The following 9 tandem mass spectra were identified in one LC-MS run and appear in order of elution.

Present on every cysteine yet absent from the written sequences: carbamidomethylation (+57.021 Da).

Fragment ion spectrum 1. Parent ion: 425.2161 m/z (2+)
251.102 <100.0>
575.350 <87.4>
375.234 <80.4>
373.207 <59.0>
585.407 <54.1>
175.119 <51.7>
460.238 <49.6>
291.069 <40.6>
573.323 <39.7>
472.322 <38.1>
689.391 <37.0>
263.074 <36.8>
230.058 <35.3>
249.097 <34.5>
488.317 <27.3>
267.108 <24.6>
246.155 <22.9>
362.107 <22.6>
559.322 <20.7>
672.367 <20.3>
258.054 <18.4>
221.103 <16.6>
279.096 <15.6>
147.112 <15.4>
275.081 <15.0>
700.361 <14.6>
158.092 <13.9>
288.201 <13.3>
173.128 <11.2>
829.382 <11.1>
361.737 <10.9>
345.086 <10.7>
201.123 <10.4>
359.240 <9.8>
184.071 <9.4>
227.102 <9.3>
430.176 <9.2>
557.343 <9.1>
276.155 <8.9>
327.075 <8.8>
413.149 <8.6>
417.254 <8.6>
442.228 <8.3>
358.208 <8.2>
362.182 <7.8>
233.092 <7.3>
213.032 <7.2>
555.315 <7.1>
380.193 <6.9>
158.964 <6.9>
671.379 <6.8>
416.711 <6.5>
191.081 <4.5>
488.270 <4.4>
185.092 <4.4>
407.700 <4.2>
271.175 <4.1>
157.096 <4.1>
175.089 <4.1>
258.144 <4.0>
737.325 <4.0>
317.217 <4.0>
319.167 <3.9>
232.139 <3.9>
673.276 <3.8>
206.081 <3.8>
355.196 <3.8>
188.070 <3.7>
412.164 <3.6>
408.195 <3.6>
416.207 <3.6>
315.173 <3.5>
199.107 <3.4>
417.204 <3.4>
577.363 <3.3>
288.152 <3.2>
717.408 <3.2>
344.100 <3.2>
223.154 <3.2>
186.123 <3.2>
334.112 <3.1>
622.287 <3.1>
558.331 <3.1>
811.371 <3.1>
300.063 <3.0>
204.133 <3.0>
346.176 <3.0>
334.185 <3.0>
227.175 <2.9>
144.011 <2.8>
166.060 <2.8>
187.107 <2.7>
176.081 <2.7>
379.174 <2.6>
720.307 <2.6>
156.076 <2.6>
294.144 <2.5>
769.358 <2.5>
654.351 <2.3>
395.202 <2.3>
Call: CNSLSLR
Reliability: firm, 99%
Runners-up: none
Ion assignments: y1-NH3 158.092, y1 175.119, b2-NH3 258.054, y2-NH3 271.175, b2 275.081, int(SLS) 288.152, y2 288.201, b3-H2O 344.100, b3-NH3 345.086, y3-NH3 358.208, y3 375.234, parent-H2O(2+) 416.207, y4 488.317, y5-H2O 557.343, y5 575.350, y6-H2O 671.379, y6-NH3 672.367, y6 689.391

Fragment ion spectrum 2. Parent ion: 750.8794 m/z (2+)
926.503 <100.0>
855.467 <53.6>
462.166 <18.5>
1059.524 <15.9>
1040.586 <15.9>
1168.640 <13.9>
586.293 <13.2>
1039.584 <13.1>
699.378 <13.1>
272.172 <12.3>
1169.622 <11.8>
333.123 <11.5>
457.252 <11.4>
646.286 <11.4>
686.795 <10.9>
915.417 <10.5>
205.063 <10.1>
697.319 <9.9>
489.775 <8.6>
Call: M[+15.9949]GQEIAGVIEANPR
Reliability: firm, 99%
Runners-up: none
Ion assignments: b2 205.063, y2 272.172, b3 333.123, y4 457.252, b4 462.166, y5 586.293, b6 646.286, y6 699.378, y8 855.467, y9 926.503, y10 1039.584, y10+i 1040.586, y11 1168.640

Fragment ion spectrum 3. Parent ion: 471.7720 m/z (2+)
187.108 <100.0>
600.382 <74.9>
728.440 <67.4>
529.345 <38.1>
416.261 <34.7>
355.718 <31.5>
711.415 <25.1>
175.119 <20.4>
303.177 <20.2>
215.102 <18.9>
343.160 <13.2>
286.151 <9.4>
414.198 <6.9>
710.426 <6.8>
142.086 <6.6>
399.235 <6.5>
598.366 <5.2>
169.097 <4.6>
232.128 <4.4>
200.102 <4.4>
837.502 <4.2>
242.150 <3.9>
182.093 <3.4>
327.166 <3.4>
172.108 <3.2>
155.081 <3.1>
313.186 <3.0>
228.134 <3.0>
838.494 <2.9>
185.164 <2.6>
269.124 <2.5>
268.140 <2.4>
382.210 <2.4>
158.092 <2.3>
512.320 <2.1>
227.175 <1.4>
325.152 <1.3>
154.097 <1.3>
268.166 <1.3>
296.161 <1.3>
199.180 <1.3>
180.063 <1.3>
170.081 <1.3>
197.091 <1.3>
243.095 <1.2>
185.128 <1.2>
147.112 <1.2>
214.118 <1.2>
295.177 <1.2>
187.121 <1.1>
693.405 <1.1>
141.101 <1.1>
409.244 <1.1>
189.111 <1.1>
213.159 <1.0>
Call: DVQALLQR
Reliability: firm, 99%
Runners-up: none
Ion assignments: y1-NH3 158.092, int(QA-CO) 172.108, y1 175.119, int(AL) 185.128, a2 187.108, b2-H2O 197.091, int(LL-CO) 199.180, int(QA) 200.102, b2 215.102, int(LL) 227.175, int(VQ) 228.134, int(LQ) 242.150, y2-NH3 286.151, y2 303.177, int(QAL) 313.186, b3-H2O 325.152, b3 343.160, y3-NH3 399.235, b4 414.198, y3 416.261, y4-NH3 512.320, y4 529.345, y5 600.382, y6-NH3 711.415, y6 728.440

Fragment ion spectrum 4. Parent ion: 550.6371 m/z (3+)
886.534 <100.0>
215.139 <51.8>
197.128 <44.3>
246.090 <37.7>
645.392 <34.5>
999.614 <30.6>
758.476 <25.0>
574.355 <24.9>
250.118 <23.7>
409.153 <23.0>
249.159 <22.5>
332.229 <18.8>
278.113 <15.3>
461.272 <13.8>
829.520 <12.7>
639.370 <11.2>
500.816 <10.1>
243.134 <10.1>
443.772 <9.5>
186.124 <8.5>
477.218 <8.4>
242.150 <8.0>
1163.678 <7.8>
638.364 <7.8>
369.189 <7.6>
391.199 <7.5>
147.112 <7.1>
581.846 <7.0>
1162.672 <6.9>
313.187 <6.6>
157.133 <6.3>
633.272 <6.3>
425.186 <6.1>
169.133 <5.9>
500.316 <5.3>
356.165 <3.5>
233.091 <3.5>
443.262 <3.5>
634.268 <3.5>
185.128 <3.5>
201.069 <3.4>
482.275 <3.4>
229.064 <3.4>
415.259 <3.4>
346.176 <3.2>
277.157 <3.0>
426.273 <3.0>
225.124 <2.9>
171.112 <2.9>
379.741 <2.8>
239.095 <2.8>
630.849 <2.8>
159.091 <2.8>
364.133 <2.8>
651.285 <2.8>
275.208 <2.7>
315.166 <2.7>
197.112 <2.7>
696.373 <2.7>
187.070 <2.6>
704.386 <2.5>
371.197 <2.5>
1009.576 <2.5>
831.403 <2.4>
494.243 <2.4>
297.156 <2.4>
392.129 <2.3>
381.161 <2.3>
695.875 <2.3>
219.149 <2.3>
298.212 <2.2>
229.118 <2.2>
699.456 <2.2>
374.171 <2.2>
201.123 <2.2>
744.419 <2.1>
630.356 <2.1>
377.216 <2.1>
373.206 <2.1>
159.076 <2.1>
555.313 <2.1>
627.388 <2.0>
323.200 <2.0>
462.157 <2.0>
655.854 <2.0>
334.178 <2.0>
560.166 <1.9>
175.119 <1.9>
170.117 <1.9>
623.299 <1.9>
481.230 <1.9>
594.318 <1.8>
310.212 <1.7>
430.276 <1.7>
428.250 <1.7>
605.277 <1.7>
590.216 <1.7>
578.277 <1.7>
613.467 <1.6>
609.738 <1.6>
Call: EIMNYIGALALEGKK
Reliability: firm, 99%
Runners-up: none
Ion assignments: y1 147.112, int(AL-CO) 157.133, int(EG-CO) 159.076, int(IG) 171.112, int(AL) 185.128, int(GK) 186.124, int(EG) 187.070, a2 215.139, b2-H2O 225.124, int(IGA) 242.150, b2 243.134, int(MN) 246.090, int(YI-CO) 249.159, int(NY-CO) 250.118, y2 275.208, int(YI) 277.157, int(NY) 278.113, int(EGK-H2O) 297.156, int(LAL) 298.212, int(GALA) 313.187, int(EGK) 315.166, y6(2+) 323.200, y3 332.229, int(YIG) 334.178, a3 346.176, b3-H2O 356.165, b3 374.171, y7(2+) 379.741, int(NYI) 391.199, int(MNY) 409.153, y8(2+) 415.259, int(LEGK) 428.250, y4-H2O 443.262, y9(2+) 443.772, y4 461.272, y10(2+) 500.316, y5 574.355, y11(2+) 581.846, y6-H2O 627.388, y12-NH3(2+) 630.356, b5-H2O 633.272, y6 645.392, b5 651.285, y13-NH3(2+) 695.875, y13-NH3(2+)+i 696.373, y13(2+) 704.386, y7 758.476, y8 829.520, y9 886.534, y10 999.614, y11 1162.672, y11+i 1163.678

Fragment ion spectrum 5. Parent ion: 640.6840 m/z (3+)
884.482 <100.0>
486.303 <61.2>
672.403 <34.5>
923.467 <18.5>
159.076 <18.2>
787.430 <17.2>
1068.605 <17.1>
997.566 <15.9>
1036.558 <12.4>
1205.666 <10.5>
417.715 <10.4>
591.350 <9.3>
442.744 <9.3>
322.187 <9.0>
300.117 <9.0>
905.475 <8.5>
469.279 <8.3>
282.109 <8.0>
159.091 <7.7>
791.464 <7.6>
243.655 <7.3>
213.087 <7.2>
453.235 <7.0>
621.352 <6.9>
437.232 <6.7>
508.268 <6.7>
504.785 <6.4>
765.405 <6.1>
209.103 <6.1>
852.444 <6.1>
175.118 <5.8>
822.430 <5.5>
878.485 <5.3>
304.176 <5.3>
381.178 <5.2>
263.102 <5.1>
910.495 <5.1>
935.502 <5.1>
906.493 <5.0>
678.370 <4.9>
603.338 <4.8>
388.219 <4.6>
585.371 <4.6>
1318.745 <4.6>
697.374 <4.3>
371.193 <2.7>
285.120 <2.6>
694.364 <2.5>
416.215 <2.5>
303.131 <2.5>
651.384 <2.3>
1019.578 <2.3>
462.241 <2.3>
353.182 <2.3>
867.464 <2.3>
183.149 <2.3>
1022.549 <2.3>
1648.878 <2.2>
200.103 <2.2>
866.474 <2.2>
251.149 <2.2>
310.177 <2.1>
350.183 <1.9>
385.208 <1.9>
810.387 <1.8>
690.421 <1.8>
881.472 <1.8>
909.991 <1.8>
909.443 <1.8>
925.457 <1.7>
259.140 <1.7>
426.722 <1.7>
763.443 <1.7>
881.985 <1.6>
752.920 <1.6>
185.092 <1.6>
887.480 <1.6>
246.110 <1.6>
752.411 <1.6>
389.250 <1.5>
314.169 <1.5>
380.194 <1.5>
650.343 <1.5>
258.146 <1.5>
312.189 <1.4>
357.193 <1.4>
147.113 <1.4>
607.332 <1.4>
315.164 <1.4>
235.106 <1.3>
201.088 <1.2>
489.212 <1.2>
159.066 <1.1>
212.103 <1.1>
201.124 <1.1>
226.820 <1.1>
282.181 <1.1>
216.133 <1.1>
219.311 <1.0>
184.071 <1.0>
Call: TGSGIWLHAIPDSVPLTR
Reliability: firm, 99%
Runners-up: none
Ion assignments: b2 159.076, Imm-W 159.091, y1 175.118, int(PD-CO) 185.092, int(HA) 209.103, int(PD) 213.087, y4(2+) 243.655, b3 246.110, int(LH) 251.149, int(SGI) 258.146, y2-NH3 259.140, int(PDS-H2O) 282.109, int(AIP) 282.181, b4-H2O 285.120, int(PDS) 300.117, b4 303.131, int(PLT) 312.189, int(GSGI) 315.164, int(LHA) 322.187, int(GIW) 357.193, y7-H2O(2+) 385.208, a5 388.219, y3 389.250, b5 416.215, b8-H2O(2+) 417.715, b8(2+) 426.722, int(WLH) 437.232, y8(2+) 442.744, b9-H2O(2+) 453.235, b9(2+) 462.241, y4-NH3 469.279, y4 486.303, int(WLHA) 508.268, y5 585.371, y11(2+) 603.338, y6 672.403, b7-H2O 697.374, y13(2+) 752.920, y7 787.430, b8 852.444, y8-H2O 866.474, y8-NH3 867.464, y8 884.482, y17(2+) 909.991, b9 923.467, y9 997.566, b10 1036.558, y10 1068.605, y11 1205.666, y12 1318.745

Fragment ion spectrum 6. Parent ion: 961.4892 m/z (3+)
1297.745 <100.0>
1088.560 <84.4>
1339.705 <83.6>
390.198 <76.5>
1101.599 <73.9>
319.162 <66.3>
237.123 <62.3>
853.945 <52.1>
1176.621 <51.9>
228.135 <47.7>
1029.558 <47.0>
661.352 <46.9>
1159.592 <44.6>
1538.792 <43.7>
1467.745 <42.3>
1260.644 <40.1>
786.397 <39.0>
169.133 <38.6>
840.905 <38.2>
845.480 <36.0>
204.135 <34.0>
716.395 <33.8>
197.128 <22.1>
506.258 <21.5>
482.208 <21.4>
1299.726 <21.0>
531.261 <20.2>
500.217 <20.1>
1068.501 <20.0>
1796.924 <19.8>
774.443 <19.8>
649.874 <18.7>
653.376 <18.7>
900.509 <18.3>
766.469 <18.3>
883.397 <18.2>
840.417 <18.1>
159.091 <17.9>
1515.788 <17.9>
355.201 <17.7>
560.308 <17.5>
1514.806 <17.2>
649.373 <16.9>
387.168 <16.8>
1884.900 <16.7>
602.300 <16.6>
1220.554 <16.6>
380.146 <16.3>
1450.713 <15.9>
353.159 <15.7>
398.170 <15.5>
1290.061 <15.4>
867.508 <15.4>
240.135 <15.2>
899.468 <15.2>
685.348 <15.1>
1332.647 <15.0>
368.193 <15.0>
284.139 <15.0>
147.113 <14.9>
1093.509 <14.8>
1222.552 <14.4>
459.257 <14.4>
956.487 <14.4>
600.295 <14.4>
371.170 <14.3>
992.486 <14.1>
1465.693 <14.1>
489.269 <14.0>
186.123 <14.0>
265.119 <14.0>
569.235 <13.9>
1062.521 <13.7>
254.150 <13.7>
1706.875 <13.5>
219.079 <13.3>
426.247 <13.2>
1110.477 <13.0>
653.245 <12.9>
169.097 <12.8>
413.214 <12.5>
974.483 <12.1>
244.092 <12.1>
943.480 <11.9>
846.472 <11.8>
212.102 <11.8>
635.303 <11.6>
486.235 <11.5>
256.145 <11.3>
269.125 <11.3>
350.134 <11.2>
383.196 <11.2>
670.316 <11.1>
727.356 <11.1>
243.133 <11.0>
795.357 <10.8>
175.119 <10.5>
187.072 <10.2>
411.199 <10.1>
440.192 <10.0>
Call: VQGQTASNNVSPWSEPVSFTLNLAAHK
Reliability: good, 90%
Runners-up: none
Ion assignments: y1 147.113, Imm-W 159.091, b2 228.135, b4 413.214, y4 426.247, y12(2+) 649.373, y12(2+)+i 649.874, y6 653.376, y7 766.469, y8 867.508, b9-NH3 883.397, b11-H2O 1068.501, y10 1101.599, y12 1297.745, y16 1796.924

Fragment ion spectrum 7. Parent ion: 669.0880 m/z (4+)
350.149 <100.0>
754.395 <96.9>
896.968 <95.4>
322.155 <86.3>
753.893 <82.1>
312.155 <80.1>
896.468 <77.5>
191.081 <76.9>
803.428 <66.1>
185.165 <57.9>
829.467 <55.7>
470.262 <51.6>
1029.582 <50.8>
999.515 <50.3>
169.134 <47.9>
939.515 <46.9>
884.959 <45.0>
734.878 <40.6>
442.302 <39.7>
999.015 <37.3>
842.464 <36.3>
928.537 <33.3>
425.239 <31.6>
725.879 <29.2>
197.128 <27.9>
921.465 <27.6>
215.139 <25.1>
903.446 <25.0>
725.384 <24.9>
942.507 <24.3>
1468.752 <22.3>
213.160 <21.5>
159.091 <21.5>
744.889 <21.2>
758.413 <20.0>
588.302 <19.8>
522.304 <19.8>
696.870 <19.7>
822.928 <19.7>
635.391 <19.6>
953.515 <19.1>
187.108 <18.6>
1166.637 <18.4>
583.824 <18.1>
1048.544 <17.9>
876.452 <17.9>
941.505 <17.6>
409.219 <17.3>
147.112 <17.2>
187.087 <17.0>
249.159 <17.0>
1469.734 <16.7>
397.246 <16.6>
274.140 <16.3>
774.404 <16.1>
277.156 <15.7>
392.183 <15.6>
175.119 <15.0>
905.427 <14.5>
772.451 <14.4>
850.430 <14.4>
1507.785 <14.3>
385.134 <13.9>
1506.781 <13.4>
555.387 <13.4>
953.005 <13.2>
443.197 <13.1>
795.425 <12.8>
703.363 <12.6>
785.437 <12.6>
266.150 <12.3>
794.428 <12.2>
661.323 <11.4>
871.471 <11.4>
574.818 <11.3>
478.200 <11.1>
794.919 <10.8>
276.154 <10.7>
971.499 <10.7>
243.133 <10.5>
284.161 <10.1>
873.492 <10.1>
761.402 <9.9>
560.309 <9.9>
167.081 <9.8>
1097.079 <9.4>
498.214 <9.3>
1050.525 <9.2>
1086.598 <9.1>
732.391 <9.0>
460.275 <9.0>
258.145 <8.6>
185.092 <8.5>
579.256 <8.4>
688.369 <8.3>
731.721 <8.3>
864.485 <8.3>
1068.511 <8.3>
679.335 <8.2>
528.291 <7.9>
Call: YWMPVDLYVGGPEHTVGHLLYAR
Reliability: firm, 99%
Runners-up: none
Ion assignments: Imm-W 159.091, y1 175.119, int(TVG) 258.145, int(PVD) 312.155, a2 322.155, b2 350.149, int(DLY) 392.183, y3 409.219, int(PVDL) 425.239, int(MPVD) 443.197, y4 522.304, y10-H2O(2+) 574.818, y10(2+) 583.824, int(PVDLY) 588.302, y5 635.391, y12(2+) 696.870, y13(2+) 725.384, y13(2+)+i 725.879, y20(3+) 731.721, y14-H2O(2+) 744.889, y14(2+) 753.893, y14(2+)+i 754.395, y6 772.451, y15-H2O(2+) 794.428, y15-NH3(2+) 794.919, y15-NH3(2+)+i 795.425, y15(2+) 803.428, y7 829.467, y16-NH3(2+) 876.452, y16(2+) 884.959, b7 905.427, y8 928.537, y17(2+) 941.505, y18(2+) 999.015, y18(2+)+i 999.515, y9 1029.582, y19(2+) 1048.544, y20(2+) 1097.079, y10 1166.637, y14 1506.781, y14+i 1507.785

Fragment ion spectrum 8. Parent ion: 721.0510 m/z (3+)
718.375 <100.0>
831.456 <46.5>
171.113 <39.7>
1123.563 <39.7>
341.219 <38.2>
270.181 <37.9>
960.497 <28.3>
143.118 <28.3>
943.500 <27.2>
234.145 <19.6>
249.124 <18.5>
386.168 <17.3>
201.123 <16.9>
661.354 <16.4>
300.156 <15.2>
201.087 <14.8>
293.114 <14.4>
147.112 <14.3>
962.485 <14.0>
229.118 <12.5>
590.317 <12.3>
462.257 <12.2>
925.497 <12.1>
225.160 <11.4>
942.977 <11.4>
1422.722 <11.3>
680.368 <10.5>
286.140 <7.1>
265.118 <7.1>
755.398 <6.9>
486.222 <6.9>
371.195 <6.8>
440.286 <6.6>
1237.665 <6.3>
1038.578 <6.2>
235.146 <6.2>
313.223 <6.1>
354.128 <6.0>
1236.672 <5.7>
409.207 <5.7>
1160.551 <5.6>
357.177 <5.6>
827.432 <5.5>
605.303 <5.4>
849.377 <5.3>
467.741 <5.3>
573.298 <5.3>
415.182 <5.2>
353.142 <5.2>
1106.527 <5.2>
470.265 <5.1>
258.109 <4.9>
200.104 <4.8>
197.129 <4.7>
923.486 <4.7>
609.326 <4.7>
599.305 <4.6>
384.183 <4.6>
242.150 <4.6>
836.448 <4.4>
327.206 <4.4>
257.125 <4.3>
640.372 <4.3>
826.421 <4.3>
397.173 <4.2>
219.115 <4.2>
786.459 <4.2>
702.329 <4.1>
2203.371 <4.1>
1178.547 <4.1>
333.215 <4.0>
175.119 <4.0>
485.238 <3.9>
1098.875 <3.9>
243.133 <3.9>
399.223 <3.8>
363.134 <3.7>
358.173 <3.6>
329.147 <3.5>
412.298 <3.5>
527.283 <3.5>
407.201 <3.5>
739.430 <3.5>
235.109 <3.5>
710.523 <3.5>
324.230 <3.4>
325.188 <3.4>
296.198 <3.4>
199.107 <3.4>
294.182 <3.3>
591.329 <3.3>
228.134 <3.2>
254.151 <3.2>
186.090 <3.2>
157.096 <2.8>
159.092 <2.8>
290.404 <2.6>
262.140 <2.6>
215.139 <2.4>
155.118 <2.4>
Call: GIVAVAEVDAIYELGAQEVSK
Reliability: firm, 99%
Runners-up: none
Ion assignments: a2 143.118, y1 147.112, b2 171.113, int(AQ) 200.104, int(AE) 201.087, int(EV-CO) 201.123, int(EL-CO) 215.139, int(EV) 229.118, y2 234.145, int(AVA) 242.150, int(EL) 243.133, int(GAQ) 257.125, int(QE) 258.109, int(YE-CO) 265.118, b3 270.181, int(VDA) 286.140, int(YE) 293.114, int(VAE) 300.156, a4 313.223, int(AQE) 329.147, y3 333.215, b4 341.219, int(QEV) 357.177, int(AVAE) 371.195, int(GAQE) 386.168, int(VAEV) 399.223, int(AEVD) 415.182, b5 440.286, y4 462.257, y5-NH3 573.298, y5 590.317, b7 640.372, y6 661.354, y7 718.375, b8 739.430, y8 831.456, b9-H2O 836.448, b10 925.497, y9 960.497, b11 1038.578, y10-NH3 1106.527, y10 1123.563, y13 1422.722

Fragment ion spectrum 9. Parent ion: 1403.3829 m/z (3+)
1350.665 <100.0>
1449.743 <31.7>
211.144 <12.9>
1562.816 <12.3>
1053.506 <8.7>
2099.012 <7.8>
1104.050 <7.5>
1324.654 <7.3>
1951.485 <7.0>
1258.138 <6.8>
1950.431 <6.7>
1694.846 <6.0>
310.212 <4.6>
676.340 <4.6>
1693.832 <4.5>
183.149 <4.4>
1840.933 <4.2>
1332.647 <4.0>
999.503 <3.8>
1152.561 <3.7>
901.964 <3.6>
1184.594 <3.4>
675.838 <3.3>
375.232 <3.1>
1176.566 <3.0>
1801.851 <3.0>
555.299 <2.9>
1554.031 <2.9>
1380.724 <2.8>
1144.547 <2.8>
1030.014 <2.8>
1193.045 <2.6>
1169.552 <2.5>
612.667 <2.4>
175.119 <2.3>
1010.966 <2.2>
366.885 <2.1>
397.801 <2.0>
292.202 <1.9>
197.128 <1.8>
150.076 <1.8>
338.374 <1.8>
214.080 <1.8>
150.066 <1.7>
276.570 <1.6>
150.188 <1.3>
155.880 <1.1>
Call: LPVPLMNVLNGGAHANNGLDIQEFMIVPTVNNSYAESLR
Reliability: good, 90%
Runners-up: none
Ion assignments: y1 175.119, a2 183.149, int(PV) 197.128, b2 211.144, b3-H2O 292.202, b3 310.212, y3 375.232, int(PLMNV) 555.299, y12(2+) 675.838, y12(2+)+i 676.340, b20(2+) 999.503, y9 1053.506, y10 1152.561, b23(2+) 1184.594, b24(2+) 1258.138, y12-H2O 1332.647, y12 1350.665, y13 1449.743, y14 1562.816, y15 1693.832, b17-H2O 1694.846, y16 1840.933

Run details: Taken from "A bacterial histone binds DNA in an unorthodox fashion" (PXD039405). Sample conditions: organism: Bdellovibrio bacteriovorus; material: cells; extract: whole cell extract; method: Q Exactive, HCD, 120 min gradient. The peptides result from digestion with trypsin. The method of fragmentation was HCD.